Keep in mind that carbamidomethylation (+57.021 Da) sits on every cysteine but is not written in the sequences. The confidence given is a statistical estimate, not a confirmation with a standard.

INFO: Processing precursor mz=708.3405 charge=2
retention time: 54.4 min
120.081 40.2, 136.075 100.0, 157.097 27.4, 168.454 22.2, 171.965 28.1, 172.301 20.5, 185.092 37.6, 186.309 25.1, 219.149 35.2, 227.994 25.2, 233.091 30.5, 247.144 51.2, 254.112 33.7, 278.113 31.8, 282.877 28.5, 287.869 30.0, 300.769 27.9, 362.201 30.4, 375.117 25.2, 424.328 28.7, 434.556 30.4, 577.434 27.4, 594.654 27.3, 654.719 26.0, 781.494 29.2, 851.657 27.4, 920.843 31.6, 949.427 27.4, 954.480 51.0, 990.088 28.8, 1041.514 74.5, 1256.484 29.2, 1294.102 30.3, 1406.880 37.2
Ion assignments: 362.201 [y4] | 954.480 [y10] | 1041.514 [y11] | 278.113 [b2] | 120.081 [F immonium] | 136.075 [Y immonium]
Sequences that fit:
* YNPSSGTFSISGAK - very likely
Mods: none
Formula: C62H94N16O22
Theoretical neutral mass: 1414.6729 Da
Explained intensity: 28%
Bond coverage: 4 of 13
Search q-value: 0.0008
Protein match: Glutaryl-CoA dehydrogenase, mitochondrial (GCDH, A0A671XQ71)
Position in protein: 216-229
Protein's organism: Sparus aurata
Precursor neutral mass: 1414.666 Da

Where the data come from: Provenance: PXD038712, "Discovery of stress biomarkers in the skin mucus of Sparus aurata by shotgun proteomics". Sample: Sparus aurata. The sample: material: skin mucus; treatment: hypoxia. Digestion was done with trypsin. Acquisition instrument: Q Exactive.